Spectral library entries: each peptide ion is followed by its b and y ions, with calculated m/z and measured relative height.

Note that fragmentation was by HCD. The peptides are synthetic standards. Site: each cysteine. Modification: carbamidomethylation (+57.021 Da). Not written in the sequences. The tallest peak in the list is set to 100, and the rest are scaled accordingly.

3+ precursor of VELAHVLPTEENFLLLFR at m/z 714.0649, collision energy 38
- 175.119  58.2 y1
- 229.118  44.6 b2
- 322.187  42.6 y2
- 413.239  14.6 b4
- 435.271  55.3 y3
- 548.355  100.0 y4
- 550.298  63.3 b5
- 649.367  92.1 b6
- 661.440  92.7 y5
- 740.378  10.9 b13²⁺
- 762.451  90.9 b7
- 808.508  48.0 y6
- 922.551  39.6 y7
- 1051.594  18.3 y8
- 1180.636  12.3 y9

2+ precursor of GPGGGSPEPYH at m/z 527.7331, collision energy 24
- 155.081  49.3 b2
- 156.077  54.3 y1
- 212.103  29.5 b3
- 269.124  31.8 b4
- 319.140  4.4 y2
- 321.648  3.9 y5²⁺
- 326.146  27.0 b5
- 365.164  2.7 y6²⁺
- 413.178  49.0 b6
- 416.193  64.5 y3
- 450.696  2.4 y9²⁺
- 499.222  79.4 y10²⁺
- 545.235  4.6 y4
- 639.273  16.4 b8
- 642.288  100.0 y5
- 729.320  20.2 y6
- 736.326  1.3 b9
- 786.342  22.8 y7
- 843.363  20.9 y8
- 899.389  16.7 b10
- 900.385  72.2 y9

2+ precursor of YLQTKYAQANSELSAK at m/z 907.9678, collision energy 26
- 147.113  4.0 y1
- 218.150  4.1 y2
- 277.155  12.1 b2
- 305.182  22.0 y3
- 405.213  29.2 b3
- 418.266  13.9 y4
- 506.261  21.9 b4
- 634.356  29.2 b5
- 655.341  10.5 y12²⁺
- 699.338  3.7 b12²⁺
- 705.865  18.2 y13²⁺
- 748.384  16.1 y7
- 769.894  38.0 y14²⁺
- 797.419  30.7 b6
- 819.421  30.6 y8
- 826.436  20.6 y15²⁺
- 868.456  22.4 b7
- 947.479  31.4 y9
- 996.515  14.9 b8
- 1018.516  60.5 y10
- 1067.552  12.9 b9
- 1181.580  100.0 y11
- 1181.595  100.0 b10
- 1309.675  15.5 y12
- 1410.722  18.9 y13

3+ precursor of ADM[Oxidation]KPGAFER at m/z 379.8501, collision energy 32
- 175.119  15.0 y1
- 187.071  4.1 b2
- 226.119  5.8 y3²⁺
- 304.162  7.0 y2
- 334.107  0.7 b3
- 338.674  7.3 y6²⁺
- 402.722  5.1 y7²⁺
- 451.230  9.3 y3
- 476.239  1.9 y8²⁺
- 522.267  4.6 y4
- 533.753  1.0 y9²⁺
- 579.289  13.5 y5
- 676.341  100.0 y6
- 687.313  0.3 b7
- 804.436  7.0 y7

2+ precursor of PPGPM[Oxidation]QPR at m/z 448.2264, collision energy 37
- 175.119  21.4 y1
- 195.113  10.9 b2
- 272.172  23.2 y2
- 322.663  39.5 y5²⁺
- 351.174  14.9 y6²⁺
- 399.700  100.0 y7²⁺
- 547.266  11.6 y4
- 644.318  23.7 y5
- 701.340  54.2 y6
- 798.393  34.9 y7

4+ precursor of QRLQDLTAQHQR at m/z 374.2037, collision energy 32
- 175.119  60.4 y1
- 220.622  33.1 y3²⁺
- 284.651  15.1 y4²⁺
- 285.167  24.8 b2
- 303.178  54.6 y2
- 320.170  39.8 y5²⁺
- 370.694  91.0 y6²⁺
- 398.251  43.7 b3
- 440.236  100.0 y3
- 455.916  8.1 y11³⁺
- 484.749  17.6 y8²⁺
- 568.295  65.7 y4
- 639.332  62.6 y5
- 641.337  28.2 b5
- 740.380  45.7 y6

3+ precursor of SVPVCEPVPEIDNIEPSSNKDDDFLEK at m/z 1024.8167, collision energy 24
- 147.113  12.7 y1
- 187.108  24.9 b2
- 276.155  9.3 y2
- 284.160  25.6 b3
- 383.229  9.6 b4
- 389.239  6.9 y3
- 536.308  21.3 y4
- 543.260  5.0 b5
- 651.335  15.1 y5
- 672.302  18.0 b6
- 697.825  48.0 y12²⁺
- 762.347  4.7 y13²⁺
- 766.362  4.7 y6
- 868.423  9.2 b8
- 875.910  11.0 y15²⁺
- 933.424  7.7 y16²⁺
- 989.966  3.6 y17²⁺
- 1094.519  9.1 b10
- 1103.013  71.1 y19²⁺
- 1201.074  100.0 y21²⁺
- 1210.559  4.6 y10
- 1265.595  17.0 y22²⁺
- 1345.610  17.3 y23²⁺
- 1394.643  32.8 y12
- 1523.686  8.9 y13
- 1636.770  3.8 y14
- 1750.813  5.2 y15

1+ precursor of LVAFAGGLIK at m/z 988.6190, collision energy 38
- 147.113  29.0 y1
- 213.160  100.0 b2
- 260.197  35.1 y2
- 284.197  85.2 b3
- 373.281  7.7 y3
- 430.302  17.8 y4
- 431.265  7.2 b4
- 487.324  30.2 y5
- 502.302  2.2 b5
- 558.361  20.0 y6
- 559.324  5.8 b6
- 616.345  12.9 b7
- 705.429  8.1 y7
- 729.429  2.7 b8
- 776.466  6.3 y8
- 875.535  1.4 y9

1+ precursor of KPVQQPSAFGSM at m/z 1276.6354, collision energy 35
- 150.058  3.8 y1
- 226.155  24.5 b2
- 237.090  19.9 y2
- 294.112  6.6 y3
- 325.223  26.9 b3
- 441.180  10.4 y4
- 581.341  100.0 b5
- 678.393  7.8 b6
- 696.302  61.5 y7
- 765.425  5.5 b7
- 824.361  7.4 y8
- 836.462  18.5 b8
- 952.419  4.5 y9
- 983.531  10.8 b9

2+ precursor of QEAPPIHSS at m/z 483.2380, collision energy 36
- 106.050  2.0 y1
- 193.082  8.2 y2
- 258.108  18.5 b2
- 270.642  3.1 y5²⁺
- 319.169  34.6 y6²⁺
- 329.146  10.9 b3
- 330.141  73.1 y3
- 387.201  0.8 b7²⁺
- 426.198  0.8 b4
- 430.717  1.4 b8²⁺
- 443.225  5.5 y4
- 540.278  58.9 y5
- 636.335  1.3 b6
- 637.330  100.0 y6
- 708.367  10.9 y7
- 837.410  0.9 y8

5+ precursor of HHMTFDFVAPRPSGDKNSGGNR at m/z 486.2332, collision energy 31
- 138.066  3.5 b2²⁺
- 175.119  33.9 y1
- 202.106  5.4 y4²⁺
- 254.110  21.7 b4²⁺
- 275.125  95.7 b2
- 346.183  11.8 y3
- 366.691  4.1 y7²⁺
- 385.158  32.1 b6²⁺
- 403.205  43.2 y4
- 406.166  19.5 b3
- 447.892  23.3 y13³⁺
- 471.571  43.0 y14³⁺
- 490.237  100.0 y5
- 504.594  23.2 y15³⁺
- 507.213  37.5 b4
- 508.226  11.0 b8²⁺
- 544.758  7.0 y11²⁺
- 553.617  8.1 y16³⁺
- 604.280  56.6 y6
- 671.335  85.0 y13²⁺
- 706.853  98.6 y14²⁺
- 732.375  12.7 y7
- 756.387  56.5 y15²⁺
- 769.309  34.5 b6
- 829.922  6.1 y16²⁺
- 916.377  10.1 b7